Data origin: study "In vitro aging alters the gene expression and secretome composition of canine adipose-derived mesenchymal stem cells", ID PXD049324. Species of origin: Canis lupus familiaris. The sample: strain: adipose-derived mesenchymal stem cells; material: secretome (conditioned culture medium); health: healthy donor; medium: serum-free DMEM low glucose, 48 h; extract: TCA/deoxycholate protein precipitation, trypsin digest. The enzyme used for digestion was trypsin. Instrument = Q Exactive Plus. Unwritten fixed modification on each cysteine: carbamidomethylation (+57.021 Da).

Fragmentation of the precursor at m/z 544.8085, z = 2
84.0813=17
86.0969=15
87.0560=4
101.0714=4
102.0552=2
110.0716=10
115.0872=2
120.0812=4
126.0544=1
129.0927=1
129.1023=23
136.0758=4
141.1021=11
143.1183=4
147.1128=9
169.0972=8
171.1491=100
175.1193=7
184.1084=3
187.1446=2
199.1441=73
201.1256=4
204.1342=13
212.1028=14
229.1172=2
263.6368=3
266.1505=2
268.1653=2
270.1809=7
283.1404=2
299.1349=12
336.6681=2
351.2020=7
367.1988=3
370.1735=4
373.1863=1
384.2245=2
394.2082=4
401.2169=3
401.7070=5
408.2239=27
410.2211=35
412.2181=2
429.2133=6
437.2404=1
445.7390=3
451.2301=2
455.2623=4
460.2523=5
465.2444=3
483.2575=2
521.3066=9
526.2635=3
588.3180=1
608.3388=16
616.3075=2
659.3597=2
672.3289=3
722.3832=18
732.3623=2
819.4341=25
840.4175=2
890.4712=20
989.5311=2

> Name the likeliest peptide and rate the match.
VVAPNSIGFGK
Reliability: very high

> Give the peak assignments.
a2 171.1491 | b2 199.1441 | y8^2 410.2211 | y4 408.2239 | y8 819.4341 | y1-18 129.1023 | y9 890.4712 | y7 722.3832 | immonium K-17 84.0813 | y6 608.3388 | immonium L/I 86.0969 | internal PN 212.1028 | y2 204.1342 | internal PNS 299.1349 | internal AP-28 141.1021 | y1 147.1128 | y5 521.3066 | internal AP 169.0972 | y3 351.2020 | b3 270.1809 | y8-17^2 401.7070 | immonium F 120.0812 | internal APNS 370.1735 | immonium N 87.0560 | y8-18^2 401.2169 | internal PN-28 184.1084 | y9^2 445.7390 | internal PNSIGF 616.3075 | internal APN 283.1404 | y10 989.5311 | internal PNSI 412.2181 | internal VAP 268.1653

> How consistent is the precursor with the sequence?
The calculated m/z comes out at 544.8086, for an error of -0.1 ppm.